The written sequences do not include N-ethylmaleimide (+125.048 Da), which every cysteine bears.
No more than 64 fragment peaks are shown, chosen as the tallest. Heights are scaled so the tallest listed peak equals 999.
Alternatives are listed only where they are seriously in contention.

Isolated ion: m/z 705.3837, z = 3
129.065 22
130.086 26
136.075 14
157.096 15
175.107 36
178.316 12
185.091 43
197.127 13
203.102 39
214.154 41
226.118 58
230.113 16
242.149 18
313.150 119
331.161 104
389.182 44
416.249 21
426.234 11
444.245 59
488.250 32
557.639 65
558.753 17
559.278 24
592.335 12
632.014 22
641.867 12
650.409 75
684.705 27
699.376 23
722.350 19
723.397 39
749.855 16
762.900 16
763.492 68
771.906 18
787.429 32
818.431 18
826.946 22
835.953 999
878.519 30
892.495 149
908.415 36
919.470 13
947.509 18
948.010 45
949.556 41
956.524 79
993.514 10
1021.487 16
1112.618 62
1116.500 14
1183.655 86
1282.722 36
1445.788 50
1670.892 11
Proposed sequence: TTQIPQYVAYADLPHLRK, confident
Mods: none
Theoretical neutral mass: 2113.1320 Da
Error: -1.3 ppm
Share of listed intensity explained: 87%
Observed mass: 2113.129 Da
Residues the ladder does not order: P14-K18
Matched peaks: 130.09 = y1-NH3, 136.08 = immonium Y, 175.11 = a2, 185.09 = b2-H2O, 203.10 = b2, 214.15 = int QI-CO, 226.12 = int PQ, 230.11 = int TQ, 242.15 = int QI, 313.15 = b3-H2O, 331.16 = b3, 389.18 = int PQY, 416.25 = a4, 426.23 = b4-H2O, 444.25 = b4, 488.25 = int PQYV, 592.34 = y10 2+, 641.87 = y11 2+, 650.41 = y5, 699.38 = p-H2O 3+, 722.35 = int PQYVAY, 723.40 = y12 2+, 763.49 = y6, 787.43 = y13 2+, 826.95 = y14-H2O 2+, 835.95 = y14 2+, 878.52 = y7, 892.50 = y15 2+, 948.01 = y16-NH3 2+, 949.56 = y8, 956.52 = y16 2+, 1112.62 = y9, 1183.66 = y10, 1282.72 = y11, 1445.79 = y12, 1670.89 = y14

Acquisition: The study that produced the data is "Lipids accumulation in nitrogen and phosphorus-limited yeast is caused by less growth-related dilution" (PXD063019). Species listed for the study: Yarrowia lipolytica and Rhodotorula toruloides. Recorded for this sample: strain: IFO0880; material: cells; method: label-free data-dependent acquisition, Orbitrap Fusion Lumos. The proteins were cleaved with trypsin. The fragments were produced by HCD.